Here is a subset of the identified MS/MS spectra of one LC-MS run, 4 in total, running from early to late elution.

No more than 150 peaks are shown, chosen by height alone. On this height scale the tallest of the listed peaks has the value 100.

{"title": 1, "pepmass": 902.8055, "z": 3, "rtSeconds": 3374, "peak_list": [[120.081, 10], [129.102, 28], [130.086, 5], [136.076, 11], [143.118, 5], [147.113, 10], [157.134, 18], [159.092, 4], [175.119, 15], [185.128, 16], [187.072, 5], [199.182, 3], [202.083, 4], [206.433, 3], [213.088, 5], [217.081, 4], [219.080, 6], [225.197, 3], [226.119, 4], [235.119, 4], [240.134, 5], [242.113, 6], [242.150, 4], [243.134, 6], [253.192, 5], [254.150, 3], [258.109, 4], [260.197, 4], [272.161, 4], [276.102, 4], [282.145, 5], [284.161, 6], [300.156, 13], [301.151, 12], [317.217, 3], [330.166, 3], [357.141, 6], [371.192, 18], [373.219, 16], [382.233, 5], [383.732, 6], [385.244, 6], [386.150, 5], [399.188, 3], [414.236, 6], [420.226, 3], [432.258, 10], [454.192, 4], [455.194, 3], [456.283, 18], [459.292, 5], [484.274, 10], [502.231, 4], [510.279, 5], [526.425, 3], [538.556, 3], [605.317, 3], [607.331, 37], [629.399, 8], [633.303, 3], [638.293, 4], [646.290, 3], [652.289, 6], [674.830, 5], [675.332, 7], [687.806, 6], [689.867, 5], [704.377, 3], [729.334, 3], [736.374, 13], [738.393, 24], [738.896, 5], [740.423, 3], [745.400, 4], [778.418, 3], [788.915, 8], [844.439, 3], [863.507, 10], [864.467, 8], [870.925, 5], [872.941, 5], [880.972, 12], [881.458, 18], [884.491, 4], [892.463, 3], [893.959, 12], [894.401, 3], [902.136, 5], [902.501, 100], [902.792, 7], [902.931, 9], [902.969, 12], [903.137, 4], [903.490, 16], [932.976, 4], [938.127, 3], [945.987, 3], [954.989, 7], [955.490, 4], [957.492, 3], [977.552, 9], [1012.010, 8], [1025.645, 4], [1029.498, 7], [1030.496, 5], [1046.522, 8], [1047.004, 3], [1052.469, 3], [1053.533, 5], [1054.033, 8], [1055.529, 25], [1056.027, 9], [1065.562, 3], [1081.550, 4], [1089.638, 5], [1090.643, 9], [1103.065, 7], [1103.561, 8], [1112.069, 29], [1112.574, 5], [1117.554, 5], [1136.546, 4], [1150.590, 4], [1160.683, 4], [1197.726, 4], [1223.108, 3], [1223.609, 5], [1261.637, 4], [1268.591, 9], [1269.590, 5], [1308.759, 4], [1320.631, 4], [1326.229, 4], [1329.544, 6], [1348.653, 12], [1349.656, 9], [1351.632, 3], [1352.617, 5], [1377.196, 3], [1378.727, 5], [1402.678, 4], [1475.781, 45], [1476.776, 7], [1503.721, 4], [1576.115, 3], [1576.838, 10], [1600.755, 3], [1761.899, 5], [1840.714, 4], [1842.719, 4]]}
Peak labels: 175.119 y1 +R | 373.219 y3 +PT | 510.279 y4 +H | 607.331 y5 +P | 736.374 y6 +E | 864.467 y7 +K | 977.552 y8 +L | 1090.643 y9 +L | 1378.727 y11 +C[+57.0215]Q | 689.867 y11++ | 1475.781 y12 +P | 738.393 y12++ | 1576.838 y13 +T | 788.915 y13++ | 1761.899 y15 +GQ | 881.458 y15++ | 954.989 y16++ +F | 1012.010 y17++ +N | 1055.529 y18++ +S | 1112.069 y19++ +I | 1261.637 y22++ +EGI | 185.128 b2 +AL | 371.192 b4 +EG | 484.274 b5 +I | 844.439 y14-NH3++ | 872.941 y15-NH3++ | 945.987 y16-H2O++ | 1046.522 y18-H2O++ | 1103.065 y19-H2O++ | 157.134 a2 | 456.283 a5 | 187.072 int. EG | 202.083 int. SN | 235.119 int. PH | 242.150 int. QL | 243.134 int. LE | 282.145 int. LEG-H2O | 300.156 int. LEG | 386.150 int. PC[+57.0215]Q | 120.081 F immonium | 738.896 y12++ isotope | 955.490 y16++ isotope | 1056.027 y18++ isotope | 1103.561 y19-H2O++ isotope | 1112.574 y19++ isotope | 1476.776 y12 isotope
Top hit: ALEGIISNFGQTPC[+57.0215]QLLKEPHPTR - 0.99
Precursor error: -0.5 ppm; Backbone bonds with an ion: 18 of 23; Precursor neutral mass: 2705.395 Da

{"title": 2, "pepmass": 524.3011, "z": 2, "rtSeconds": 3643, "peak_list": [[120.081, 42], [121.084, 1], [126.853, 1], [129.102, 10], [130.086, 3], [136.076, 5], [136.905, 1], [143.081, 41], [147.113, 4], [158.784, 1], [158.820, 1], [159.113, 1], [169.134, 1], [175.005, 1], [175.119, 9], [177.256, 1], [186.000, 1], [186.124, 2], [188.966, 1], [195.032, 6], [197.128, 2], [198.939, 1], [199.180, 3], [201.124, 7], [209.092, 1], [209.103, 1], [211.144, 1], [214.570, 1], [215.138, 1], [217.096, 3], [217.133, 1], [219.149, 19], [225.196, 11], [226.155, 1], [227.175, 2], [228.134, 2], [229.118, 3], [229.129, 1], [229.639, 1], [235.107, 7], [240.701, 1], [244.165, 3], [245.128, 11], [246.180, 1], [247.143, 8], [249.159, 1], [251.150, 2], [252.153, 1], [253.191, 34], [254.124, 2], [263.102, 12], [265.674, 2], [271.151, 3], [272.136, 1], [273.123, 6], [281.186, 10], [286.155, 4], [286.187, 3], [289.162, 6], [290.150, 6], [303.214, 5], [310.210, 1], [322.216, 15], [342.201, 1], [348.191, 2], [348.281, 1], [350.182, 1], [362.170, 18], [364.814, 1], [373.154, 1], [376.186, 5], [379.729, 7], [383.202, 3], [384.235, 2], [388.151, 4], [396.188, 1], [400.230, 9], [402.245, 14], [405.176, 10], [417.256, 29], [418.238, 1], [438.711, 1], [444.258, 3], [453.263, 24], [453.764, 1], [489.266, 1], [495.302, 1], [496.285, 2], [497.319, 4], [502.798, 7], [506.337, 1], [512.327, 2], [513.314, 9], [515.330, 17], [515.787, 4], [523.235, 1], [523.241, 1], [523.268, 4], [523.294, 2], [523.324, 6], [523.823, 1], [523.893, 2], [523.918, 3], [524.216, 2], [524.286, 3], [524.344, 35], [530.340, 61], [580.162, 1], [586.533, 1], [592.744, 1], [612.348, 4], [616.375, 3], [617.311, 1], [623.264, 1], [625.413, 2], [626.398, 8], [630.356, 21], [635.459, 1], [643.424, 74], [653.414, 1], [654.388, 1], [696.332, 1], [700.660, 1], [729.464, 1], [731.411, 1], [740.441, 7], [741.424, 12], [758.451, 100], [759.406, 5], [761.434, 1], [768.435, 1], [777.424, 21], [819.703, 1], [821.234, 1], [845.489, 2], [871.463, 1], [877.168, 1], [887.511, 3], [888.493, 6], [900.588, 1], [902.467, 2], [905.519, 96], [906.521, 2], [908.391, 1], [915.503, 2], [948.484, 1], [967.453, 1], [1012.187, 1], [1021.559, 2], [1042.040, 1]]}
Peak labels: 147.113 y1 +K | 303.214 y2 +R | 417.256 y3 +N | 530.340 y4 +L | 265.674 y4++ | 643.424 y5 +L | 322.216 y5++ | 758.451 y6 +D | 379.729 y6++ | 905.519 y7 +F | 453.263 y7++ | 143.081 b1 +[+43.0058]-V | 290.150 b2 +F | 405.176 b3 +D | 129.102 y1-H2O | 130.086 y1-NH3 | 286.187 y2-NH3 | 400.230 y3-NH3 | 512.327 y4-H2O | 513.314 y4-NH3 | 626.398 y5-NH3 | 740.441 y6-H2O | 741.424 y6-NH3 | 887.511 y7-H2O | 888.493 y7-NH3 | 444.258 y7-H2O++ | 272.136 b2-H2O | 515.787 precursor-NH3++ | 199.180 int. LL-CO | 201.124 int. DL-CO | 227.175 int. LL | 228.134 int. LN | 229.118 int. DL | 235.107 int. FD-CO | 263.102 int. FD | 271.151 int. NR | 342.201 int. DLL | 376.186 int. FDL | 384.235 int. LNR | 489.266 int. FDLL | 497.319 int. LLNR | 120.081 F immonium | 121.084 F immonium isotope | 453.764 y7++ isotope | 906.521 y7 isotope
Top hit: [+43.0058]-VFDLLNRK - 0.99
Precursor error: +0.4 ppm; Backbone bonds with an ion: 7 of 7; Precursor neutral mass: 1046.588 Da

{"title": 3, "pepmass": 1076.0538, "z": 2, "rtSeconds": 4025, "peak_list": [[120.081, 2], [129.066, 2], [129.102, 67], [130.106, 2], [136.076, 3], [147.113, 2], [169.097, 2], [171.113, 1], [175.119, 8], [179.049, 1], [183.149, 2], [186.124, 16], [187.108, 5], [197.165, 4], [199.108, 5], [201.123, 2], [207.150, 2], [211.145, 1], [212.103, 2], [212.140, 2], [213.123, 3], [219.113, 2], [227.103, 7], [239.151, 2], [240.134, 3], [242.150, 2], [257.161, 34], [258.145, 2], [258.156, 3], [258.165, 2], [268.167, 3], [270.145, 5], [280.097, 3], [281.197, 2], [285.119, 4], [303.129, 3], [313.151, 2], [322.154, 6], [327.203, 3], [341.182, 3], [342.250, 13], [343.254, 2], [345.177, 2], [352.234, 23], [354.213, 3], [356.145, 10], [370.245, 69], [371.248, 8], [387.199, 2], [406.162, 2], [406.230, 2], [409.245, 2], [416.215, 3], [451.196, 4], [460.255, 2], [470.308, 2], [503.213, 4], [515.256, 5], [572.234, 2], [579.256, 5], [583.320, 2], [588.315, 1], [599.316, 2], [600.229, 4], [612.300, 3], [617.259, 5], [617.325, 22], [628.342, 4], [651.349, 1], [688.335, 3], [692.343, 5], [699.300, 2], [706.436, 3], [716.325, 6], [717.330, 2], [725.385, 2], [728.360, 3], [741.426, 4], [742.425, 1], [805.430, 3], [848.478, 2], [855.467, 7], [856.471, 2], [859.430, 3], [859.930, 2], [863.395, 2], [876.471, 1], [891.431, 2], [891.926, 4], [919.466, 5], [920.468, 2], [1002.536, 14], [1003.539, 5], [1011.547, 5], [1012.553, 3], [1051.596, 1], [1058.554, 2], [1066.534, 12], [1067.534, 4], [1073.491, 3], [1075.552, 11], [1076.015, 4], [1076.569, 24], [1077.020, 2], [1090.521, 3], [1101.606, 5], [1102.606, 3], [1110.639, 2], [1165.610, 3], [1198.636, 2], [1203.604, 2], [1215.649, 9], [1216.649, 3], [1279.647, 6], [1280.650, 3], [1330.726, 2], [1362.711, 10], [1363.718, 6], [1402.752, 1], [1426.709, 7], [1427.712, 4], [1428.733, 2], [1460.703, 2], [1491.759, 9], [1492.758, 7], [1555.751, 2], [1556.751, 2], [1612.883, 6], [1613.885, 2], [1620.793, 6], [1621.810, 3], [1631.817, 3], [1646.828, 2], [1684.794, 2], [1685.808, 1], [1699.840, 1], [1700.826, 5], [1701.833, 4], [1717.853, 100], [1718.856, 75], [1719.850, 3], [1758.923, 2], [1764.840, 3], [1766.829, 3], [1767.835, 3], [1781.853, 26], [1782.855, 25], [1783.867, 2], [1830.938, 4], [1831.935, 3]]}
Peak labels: 175.119 y1 +R | 322.154 y2 +M[+15.9949] | 451.196 y3 +E | 579.256 y4 +Q | 692.343 y5 +I | 805.430 y6 +L | 919.466 y7 +N | 1066.534 y8 +F | 1165.610 y9 +V | 1279.647 y10 +N | 1426.709 y11 +F | 1555.751 y12 +E | 1684.794 y13 +E | 1781.853 y14 +P | 891.431 y14++ | 129.066 b2 +AG | 257.161 b3 +K | 370.245 b4 +I | 725.385 b7 +PEE | 258.156 y2-CH4SO | 387.199 y3-CH4SO | 515.256 y4-CH4SO | 628.342 y5-CH4SO | 741.426 y6-CH4SO | 855.467 y7-CH4SO | 1002.536 y8-CH4SO | 1101.606 y9-CH4SO | 1215.649 y10-CH4SO | 1362.711 y11-CH4SO | 1491.759 y12-CH4SO | 1620.793 y13-CH4SO | 1717.853 y14-CH4SO | 1764.840 y14-NH3 | 859.430 y14-CH4SO++ | 1830.938 y15-CH4SO | 239.151 b3-H2O | 240.134 b3-NH3 | 352.234 b4-H2O | 342.250 a4 | 356.145 int. PEE | 406.162 int. EEF | 503.213 int. PEEF | 617.259 int. PEEFN | 716.325 int. PEEFNV | 120.081 F immonium | 258.165 b3 isotope | 343.254 a4 isotope | 371.248 b4 isotope | 717.330 int. PEEFNV isotope | 742.425 y6-CH4SO isotope | 856.471 y7-CH4SO isotope | 859.930 y14-CH4SO++ isotope | 891.926 y14++ isotope | 920.468 y7 isotope | 1003.539 y8-CH4SO isotope | 1067.534 y8 isotope | 1102.606 y9-CH4SO isotope | 1216.649 y10-CH4SO isotope | 1280.650 y10 isotope | 1363.718 y11-CH4SO isotope | 1427.712 y11 isotope | 1492.758 y12-CH4SO isotope | 1556.751 y12 isotope | 1621.810 y13-CH4SO isotope | 1685.808 y13 isotope | 1718.856 y14-CH4SO isotope | 1719.850 y14-CH4SO 2nd isotope | 1782.855 y14 isotope | 1783.867 y14 2nd isotope | 1831.935 y15-CH4SO isotope
Top hit: AGKIPEEFNVFNLIQEM[+15.9949]R - 0.99
Precursor error: +4.7 ppm; Backbone bonds with an ion: 16 of 17; Precursor neutral mass: 2150.093 Da

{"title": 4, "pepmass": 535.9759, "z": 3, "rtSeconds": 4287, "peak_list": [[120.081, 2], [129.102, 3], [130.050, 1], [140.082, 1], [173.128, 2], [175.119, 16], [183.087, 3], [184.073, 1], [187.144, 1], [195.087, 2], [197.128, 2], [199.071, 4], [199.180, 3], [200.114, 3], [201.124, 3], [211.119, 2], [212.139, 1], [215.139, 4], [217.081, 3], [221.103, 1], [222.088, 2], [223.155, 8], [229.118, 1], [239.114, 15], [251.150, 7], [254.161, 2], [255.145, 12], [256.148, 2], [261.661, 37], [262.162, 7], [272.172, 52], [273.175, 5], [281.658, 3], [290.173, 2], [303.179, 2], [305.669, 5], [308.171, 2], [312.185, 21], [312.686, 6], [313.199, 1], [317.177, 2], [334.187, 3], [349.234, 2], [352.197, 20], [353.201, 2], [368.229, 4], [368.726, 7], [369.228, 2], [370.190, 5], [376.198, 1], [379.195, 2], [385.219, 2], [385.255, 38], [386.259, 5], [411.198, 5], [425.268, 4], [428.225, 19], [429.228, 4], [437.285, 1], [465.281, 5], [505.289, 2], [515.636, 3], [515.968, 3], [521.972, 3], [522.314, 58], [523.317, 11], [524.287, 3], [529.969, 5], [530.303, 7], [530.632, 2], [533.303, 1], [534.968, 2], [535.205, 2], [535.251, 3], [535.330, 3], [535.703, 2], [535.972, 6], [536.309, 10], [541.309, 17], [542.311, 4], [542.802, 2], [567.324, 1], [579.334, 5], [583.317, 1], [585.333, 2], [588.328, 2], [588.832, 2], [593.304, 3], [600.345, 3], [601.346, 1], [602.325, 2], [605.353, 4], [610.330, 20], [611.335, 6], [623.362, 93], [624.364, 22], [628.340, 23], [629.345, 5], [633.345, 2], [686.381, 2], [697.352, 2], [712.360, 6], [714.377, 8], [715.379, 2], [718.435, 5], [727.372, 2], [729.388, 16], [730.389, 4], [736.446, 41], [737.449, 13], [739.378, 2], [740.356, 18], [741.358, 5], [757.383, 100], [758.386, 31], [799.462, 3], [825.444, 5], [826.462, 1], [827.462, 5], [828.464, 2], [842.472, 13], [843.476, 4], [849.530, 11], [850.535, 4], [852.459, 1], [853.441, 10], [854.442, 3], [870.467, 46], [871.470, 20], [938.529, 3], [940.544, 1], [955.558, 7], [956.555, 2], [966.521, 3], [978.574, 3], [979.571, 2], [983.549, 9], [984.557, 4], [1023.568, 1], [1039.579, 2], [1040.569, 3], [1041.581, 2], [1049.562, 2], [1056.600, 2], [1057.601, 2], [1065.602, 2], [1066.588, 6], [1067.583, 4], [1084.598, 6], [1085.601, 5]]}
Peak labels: 175.119 y1 +R | 272.172 y2 +P | 385.255 y3 +I | 522.314 y4 +H | 261.661 y4++ | 623.362 y5 +T | 312.185 y5++ | 736.446 y6 +L | 368.726 y6++ | 849.530 y7 +L | 425.268 y7++ | 978.574 y8 +E | 1065.602 y9 +S | 533.303 y9++ | 200.114 b1 +[+43.0058]-R | 313.199 b2 +L | 428.225 b3 +D | 541.309 b4 +L | 628.340 b5 +S | 757.383 b6 +E | 379.195 b6++ | 870.467 b7 +L | 983.549 b8 +L | 1084.598 b9 +T | 542.802 b9++ | 254.161 y2-H2O | 255.145 y2-NH3 | 368.229 y3-NH3 | 505.289 y4-NH3 | 605.353 y5-H2O | 303.179 y5-H2O++ | 718.435 y6-H2O | 411.198 b3-NH3 | 524.287 b4-NH3 | 610.330 b5-H2O | 305.669 b5-H2O++ | 739.378 b6-H2O | 740.356 b6-NH3 | 370.190 b6-H2O++ | 852.459 b7-H2O | 853.441 b7-NH3 | 966.521 b8-NH3 | 1066.588 b9-H2O | 602.325 b10-H2O++ | 600.345 a5 | 729.388 a6 | 842.472 a7 | 955.558 a8 | 1056.600 a9 | 529.969 precursor-H2O+++ | 530.303 precursor-NH3+++ | 535.972 precursor+++ | 173.128 int. LS-CO | 187.144 int. LT-CO | 197.128 int. LT-H2O | 199.071 int. SE-H2O | 201.124 int. LS | 211.119 int. TH-CO | 215.139 int. LT | 217.081 int. SE | 221.103 int. TH-H2O | 223.155 int. HI-CO | 229.118 int. LD | 239.114 int. TH | 251.150 int. HI | 334.187 int. LTH-H2O | 352.197 int. LTH | 465.281 int. LLTH | 256.148 y2-NH3 isotope | 262.162 y4++ isotope | 273.175 y2 isotope | 312.686 y5++ isotope | 353.201 int. LTH isotope | 369.228 y6++ isotope | 386.259 y3 isotope | 429.228 b3 isotope | 523.317 y4 isotope | 530.632 precursor-NH3+++ isotope | 536.309 precursor+++ isotope | 542.311 b4 isotope | 601.346 a5 isotope | 611.335 b5-H2O isotope | 624.364 y5 isotope | 629.345 b5 isotope | 730.389 a6 isotope | 737.449 y6 isotope | 741.358 b6-NH3 isotope | 758.386 b6 isotope | 843.476 a7 isotope | 850.535 y7 isotope | 854.442 b7-NH3 isotope | 871.470 b7 isotope | 956.555 a8 isotope | 979.571 y8 isotope | 984.557 b8 isotope | 1057.601 a9 isotope | 1067.583 b9-H2O isotope | 1085.601 b9 isotope
Top hit: [+43.0058]-RLDLSELLTHIPR - 0.99
Precursor error: +3.8 ppm; Backbone bonds with an ion: 12 of 12; Precursor neutral mass: 1604.906 Da

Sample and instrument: Origin (species): Homo sapiens. Sample conditions: clinical group: histologically normal; time: adult; material: natural killer cells; extract: basic reversed-phase peptide fractionation; method: basic reversed-phase fractionation, LTQ Orbitrap Elite; fraction: 11. Digestion of the proteins employed trypsin. Precursors were fragmented using HCD.